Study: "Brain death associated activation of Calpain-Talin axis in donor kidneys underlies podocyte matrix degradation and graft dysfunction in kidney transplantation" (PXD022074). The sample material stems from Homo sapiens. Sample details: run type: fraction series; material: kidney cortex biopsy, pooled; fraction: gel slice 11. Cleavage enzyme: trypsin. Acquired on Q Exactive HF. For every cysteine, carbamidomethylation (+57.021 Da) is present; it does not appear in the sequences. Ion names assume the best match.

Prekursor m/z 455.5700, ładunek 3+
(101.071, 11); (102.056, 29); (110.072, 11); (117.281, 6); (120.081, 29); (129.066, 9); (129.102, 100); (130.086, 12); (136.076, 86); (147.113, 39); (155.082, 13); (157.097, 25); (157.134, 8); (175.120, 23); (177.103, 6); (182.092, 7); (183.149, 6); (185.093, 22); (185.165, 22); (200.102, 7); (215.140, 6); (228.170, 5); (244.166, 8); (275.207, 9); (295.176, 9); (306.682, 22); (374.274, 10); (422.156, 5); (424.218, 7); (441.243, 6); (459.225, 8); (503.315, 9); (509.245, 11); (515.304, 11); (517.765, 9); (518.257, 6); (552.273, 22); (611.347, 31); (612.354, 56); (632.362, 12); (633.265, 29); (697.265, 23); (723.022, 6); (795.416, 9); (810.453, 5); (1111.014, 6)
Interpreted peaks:
ion	m/z
y1 +K	147.113
y2 +K	275.207
y3 +V	374.274
y4 +E	503.315
y5 +E	632.362
y6 +Y	795.416
b2 +QA	200.102
y1-H2O	129.102
y1-NH3	130.086
y8-H2O²⁺	517.765
y8-NH3²⁺	518.257
b2-H2O	182.092
b3-H2O	295.176
b4-H2O	424.218
b5-H2O	552.273
a1	101.071
internal-YEE	422.156
immonium E	102.056
immonium Y	136.076
Peptide matches:
1) QALEQYEEVKK, probable, 90%
Modified residues: none; Elemental formula: C60H97N15O21; Mass error: -7.4 ppm; Matched intensity: 49%; Bond coverage: 7 of 10; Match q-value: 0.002; Protein: Switch-associated protein 70 (SWAP70, Q9UH65); Order taken from the database: Q1-A2, L3-Q5